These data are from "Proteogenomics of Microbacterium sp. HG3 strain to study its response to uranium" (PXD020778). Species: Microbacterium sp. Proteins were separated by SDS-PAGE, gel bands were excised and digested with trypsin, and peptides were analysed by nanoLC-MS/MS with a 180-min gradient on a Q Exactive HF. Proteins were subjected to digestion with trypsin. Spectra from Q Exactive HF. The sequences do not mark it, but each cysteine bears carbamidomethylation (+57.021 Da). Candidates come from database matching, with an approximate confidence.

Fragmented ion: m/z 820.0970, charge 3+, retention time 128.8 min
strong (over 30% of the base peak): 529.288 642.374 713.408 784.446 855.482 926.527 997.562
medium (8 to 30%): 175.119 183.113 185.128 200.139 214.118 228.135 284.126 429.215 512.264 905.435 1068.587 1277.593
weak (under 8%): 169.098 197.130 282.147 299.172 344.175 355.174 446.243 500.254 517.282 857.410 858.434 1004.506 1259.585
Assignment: QVAFASTAEVDSAIAAAAAALPAWR
ID confidence: 99%
Precursor error: +1.6 ppm | Share of listed intensity explained: 94% | Neutral mass: 2457.269 Da | Stretches of unproven order: Q1-V2, S6-E9, D11-A13, P22-W24
Peak assignments: {"175.119": "y1", "529.288": "y4", "642.374": "y5", "713.408": "y6", "784.446": "y7", "855.482": "y8", "926.527": "y9", "997.562": "y10", "1068.587": "y11", "228.135": "b2", "299.172": "b3", "446.243": "b4", "517.282": "b5", "905.435": "b9", "1004.506": "b10", "1277.593": "b13", "344.175": "y2-NH3", "512.264": "y4-NH3", "282.147": "b3-NH3", "429.215": "b4-NH3", "500.254": "b5-NH3", "1259.585": "b13-H2O", "200.139": "a2", "169.098": "int(PA)", "185.128": "int(AI)", "214.118": "int(AAA)", "355.174": "int(PAW)"}